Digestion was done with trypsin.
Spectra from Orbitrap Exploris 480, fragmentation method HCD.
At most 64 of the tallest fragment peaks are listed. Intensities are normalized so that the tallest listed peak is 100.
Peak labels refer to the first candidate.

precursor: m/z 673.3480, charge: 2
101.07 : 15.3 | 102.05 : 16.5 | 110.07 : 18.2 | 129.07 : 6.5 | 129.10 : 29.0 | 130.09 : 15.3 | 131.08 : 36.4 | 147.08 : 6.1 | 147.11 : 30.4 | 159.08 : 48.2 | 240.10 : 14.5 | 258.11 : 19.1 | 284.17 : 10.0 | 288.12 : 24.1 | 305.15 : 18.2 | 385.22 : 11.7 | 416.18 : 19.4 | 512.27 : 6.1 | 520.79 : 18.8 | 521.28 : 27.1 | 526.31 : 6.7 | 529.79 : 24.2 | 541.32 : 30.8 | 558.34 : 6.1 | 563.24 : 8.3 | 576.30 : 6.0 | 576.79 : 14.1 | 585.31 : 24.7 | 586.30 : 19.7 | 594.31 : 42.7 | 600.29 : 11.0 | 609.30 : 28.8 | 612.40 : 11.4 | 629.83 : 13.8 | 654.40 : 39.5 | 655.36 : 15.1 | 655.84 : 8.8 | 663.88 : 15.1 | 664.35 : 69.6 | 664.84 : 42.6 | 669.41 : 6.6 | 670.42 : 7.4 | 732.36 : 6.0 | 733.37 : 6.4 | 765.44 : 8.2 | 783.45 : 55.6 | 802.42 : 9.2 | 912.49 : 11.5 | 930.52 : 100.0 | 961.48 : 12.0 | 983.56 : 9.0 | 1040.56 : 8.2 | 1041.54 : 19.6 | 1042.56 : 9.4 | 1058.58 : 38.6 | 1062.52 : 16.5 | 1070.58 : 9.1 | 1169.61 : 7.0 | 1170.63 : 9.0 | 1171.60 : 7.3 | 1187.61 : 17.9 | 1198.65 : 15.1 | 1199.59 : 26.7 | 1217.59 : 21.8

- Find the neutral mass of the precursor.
  Mass (neutral) 1344.681 Da, computed as (m/z − 1.00728) × 2.

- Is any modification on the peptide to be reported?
  No, there is none to report.

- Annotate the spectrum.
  {"y1 +K": 147.11, "y2 +H": 284.17, "y3 +T": 385.22, "y4 +R": 541.32, "y5 +I": 654.40, "y6 +E": 783.45, "y7 +F": 930.52, "y8 +Q": 1058.58, "y8++": 529.79, "y9 +E": 1187.61, "y9++": 594.31, "y10++ +A": 629.83, "b2 +SA": 159.08, "b3 +E": 288.12, "b4 +Q": 416.18, "b5 +F": 563.24, "b8 +EIR": 961.48, "b9 +T": 1062.52, "b10 +H": 1199.59, "b10++": 600.29, "y1-H2O": 129.10, "y1-NH3": 130.09, "y6-H2O": 765.44, "y8-H2O": 1040.56, "y8-NH3": 1041.54, "y8-H2O++": 520.79, "y8-NH3++": 521.28, "y9-H2O": 1169.61, "y9-H2O++": 585.31, "a2": 131.08, "precursor-NH3++": 664.84, "internal-EQ-H2O": 240.10, "internal-EQ": 258.11, "Imm-Q": 101.07, "Imm-E": 102.05, "Imm-H": 110.07}

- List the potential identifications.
  SAEQFEIRTHK (confidence 99%)

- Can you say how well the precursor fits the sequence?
  Theoretical m/z = 673.3466, thus error = +2.1 ppm.

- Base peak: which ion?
  The peak at m/z 930.52 is y7: the last 7 residues (FEIRTHK), charge 1+.